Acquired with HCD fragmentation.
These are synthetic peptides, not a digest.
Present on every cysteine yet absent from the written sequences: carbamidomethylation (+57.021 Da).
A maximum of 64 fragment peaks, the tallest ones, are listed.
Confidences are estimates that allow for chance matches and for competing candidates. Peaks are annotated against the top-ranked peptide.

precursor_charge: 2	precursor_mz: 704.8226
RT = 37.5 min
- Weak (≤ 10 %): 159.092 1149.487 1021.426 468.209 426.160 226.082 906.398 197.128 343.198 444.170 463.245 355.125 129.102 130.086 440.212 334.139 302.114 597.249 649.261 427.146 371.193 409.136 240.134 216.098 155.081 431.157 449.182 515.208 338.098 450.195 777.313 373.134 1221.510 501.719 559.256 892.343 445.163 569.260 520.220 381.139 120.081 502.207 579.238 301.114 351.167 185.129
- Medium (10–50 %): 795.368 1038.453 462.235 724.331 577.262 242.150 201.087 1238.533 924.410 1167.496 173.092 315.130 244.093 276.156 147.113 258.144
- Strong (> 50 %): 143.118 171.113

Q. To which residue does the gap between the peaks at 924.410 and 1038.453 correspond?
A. The gap amounts to 114.043; the matching residue is asparagine (N) at residue mass 114.043.

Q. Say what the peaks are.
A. y1 +K = 147.113, y2 +E = 276.156, y3 +W = 462.235, y4 +D = 577.262, y5 +F = 724.331, y6 +A = 795.368, y7 +E = 924.410, y8 +N = 1038.453, y9 +E = 1167.496, y10 +A = 1238.533, b2 +GI = 171.113, b3 +A = 242.150, b4 +E = 371.193, y1-18 = 129.102, y1-17 = 130.086, y2-18 = 258.144, y4-18 = 559.256, y7-18 = 906.398, y8-17 = 1021.426, y9-18 = 1149.487, y10-17 = 1221.510, b5-17 = 468.209, b6-17 = 597.249, a2 = 143.118, a4 = 343.198, internal AE-28 = 173.092, internal IA = 185.129, internal AE = 201.087, internal EN-28 = 216.098, internal EN-18 = 226.082, internal EN = 244.093, internal DW = 302.114, internal AEN = 315.130, internal AFD = 334.139, internal ENE-18 = 355.125, internal ENE = 373.134, internal DWE = 431.157, internal AENE = 444.170, internal FDW = 449.182, internal AFDW = 520.220, immonium F = 120.081, immonium W = 159.092

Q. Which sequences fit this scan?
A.
- GIAENEAFDWEK | 99%